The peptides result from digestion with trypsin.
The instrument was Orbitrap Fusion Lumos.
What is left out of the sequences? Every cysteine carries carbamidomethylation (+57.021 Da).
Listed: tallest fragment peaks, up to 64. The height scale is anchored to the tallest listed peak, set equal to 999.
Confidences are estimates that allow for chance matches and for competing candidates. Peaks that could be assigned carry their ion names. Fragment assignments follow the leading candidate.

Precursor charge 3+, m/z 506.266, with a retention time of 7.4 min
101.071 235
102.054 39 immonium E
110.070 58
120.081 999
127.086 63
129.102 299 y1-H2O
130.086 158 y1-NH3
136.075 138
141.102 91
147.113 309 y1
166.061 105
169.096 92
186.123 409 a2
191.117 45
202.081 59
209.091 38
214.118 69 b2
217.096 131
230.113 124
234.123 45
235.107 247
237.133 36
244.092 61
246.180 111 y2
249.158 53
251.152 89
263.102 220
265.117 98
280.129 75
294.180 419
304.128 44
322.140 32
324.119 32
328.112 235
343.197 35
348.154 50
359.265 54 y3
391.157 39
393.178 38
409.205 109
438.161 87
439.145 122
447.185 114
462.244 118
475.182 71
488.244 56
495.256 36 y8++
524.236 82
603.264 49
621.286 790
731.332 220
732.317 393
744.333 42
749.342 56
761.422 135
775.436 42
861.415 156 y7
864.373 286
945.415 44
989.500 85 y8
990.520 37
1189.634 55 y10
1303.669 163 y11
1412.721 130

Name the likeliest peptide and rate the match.
NVNSLKEDEELVK
Est. probability: 99%

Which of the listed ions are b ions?
b2.